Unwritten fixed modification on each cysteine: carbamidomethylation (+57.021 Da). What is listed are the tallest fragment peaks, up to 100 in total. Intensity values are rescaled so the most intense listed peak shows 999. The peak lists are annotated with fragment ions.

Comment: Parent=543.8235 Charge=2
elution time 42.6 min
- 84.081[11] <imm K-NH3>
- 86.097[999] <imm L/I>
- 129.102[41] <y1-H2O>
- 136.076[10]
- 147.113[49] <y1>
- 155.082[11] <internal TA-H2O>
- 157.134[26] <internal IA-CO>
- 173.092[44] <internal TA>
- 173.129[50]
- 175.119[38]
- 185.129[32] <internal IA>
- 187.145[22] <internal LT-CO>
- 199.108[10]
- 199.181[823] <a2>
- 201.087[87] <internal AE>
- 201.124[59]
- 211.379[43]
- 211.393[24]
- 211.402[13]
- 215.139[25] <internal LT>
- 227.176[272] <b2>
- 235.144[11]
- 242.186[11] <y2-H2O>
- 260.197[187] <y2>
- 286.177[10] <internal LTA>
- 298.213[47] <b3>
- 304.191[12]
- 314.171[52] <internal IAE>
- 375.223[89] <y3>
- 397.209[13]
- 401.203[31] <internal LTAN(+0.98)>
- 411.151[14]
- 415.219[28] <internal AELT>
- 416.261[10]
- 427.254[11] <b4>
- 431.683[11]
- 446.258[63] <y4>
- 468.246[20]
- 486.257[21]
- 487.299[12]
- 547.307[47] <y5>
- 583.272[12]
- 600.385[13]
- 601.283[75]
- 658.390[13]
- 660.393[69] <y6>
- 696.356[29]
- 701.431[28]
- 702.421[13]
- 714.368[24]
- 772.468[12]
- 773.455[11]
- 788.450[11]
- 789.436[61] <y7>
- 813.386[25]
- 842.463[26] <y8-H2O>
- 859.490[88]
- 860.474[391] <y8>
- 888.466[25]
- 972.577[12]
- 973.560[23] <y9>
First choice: IIAELTAN(+0.98)LK
Conf.: very high
Mods: deamidation on N8
Monoisotopic mass: 1085.6332 Da
Backbone bonds with an ion: 9 of 9
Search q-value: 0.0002
From protein: Soluble hydrogenase 42 kD subunit (sll1559, P74281)
Residues: 38-47
Species: Synechocystis sp.
Observed mass: 1085.632 Da

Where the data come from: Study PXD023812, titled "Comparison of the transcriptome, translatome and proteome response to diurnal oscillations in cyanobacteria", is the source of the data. This one is from Synechocystis sp. PCC 6803 substr. GT-I. Recorded for this sample: strain: PCC 6803 substrain GT-I; material: cells; medium: BG-11; setting: turbidostat photobioreactor, artificial day-night light regime, 7% CO2. Protease: trypsin. Note that the data were acquired on Q Exactive HF with HCD fragmentation.